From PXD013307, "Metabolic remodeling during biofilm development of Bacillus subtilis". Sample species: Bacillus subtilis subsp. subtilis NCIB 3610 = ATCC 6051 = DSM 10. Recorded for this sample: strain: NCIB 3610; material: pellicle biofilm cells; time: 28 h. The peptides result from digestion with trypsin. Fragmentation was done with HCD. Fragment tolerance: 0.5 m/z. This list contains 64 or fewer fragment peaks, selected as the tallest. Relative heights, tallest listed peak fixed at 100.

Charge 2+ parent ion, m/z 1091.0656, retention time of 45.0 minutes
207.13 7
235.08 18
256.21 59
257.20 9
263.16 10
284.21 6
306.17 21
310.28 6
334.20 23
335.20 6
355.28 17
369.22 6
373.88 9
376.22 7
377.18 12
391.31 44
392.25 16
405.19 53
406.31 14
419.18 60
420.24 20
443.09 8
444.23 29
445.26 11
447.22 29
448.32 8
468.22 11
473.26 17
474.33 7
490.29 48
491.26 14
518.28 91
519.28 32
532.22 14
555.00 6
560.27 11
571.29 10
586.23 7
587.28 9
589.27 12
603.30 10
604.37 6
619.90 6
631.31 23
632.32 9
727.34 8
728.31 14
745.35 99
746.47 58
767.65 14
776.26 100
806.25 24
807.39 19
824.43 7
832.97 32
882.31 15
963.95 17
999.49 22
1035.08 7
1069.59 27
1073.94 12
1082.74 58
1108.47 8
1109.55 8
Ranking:
* LAAYVIPSEETFDTAELRR	0.99
Molecular formula: C97H153N25O32 | Calculated monoisotopic mass: 2180.1113 Da | Precursor mass error: +2.4 ppm | Intensity explained: 48% | Backbone bonds with an ion: 7 of 18 | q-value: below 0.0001 | Stretches of unproven order: L1-A3, P7-E10, T11-D13, T14-E16, L17-R19
Annotation:
444.23 y3
745.35 y6
1108.47 y9
555.00 y9++
776.26 y13++
256.21 b3
419.18 b4
518.28 b5
631.31 b6
490.29 a5
603.30 a6
728.31 b7 or y6-NH3
420.24 b4 isotope
445.26 y3 isotope
519.28 b5 isotope
632.32 b6 isotope
746.47 y6 isotope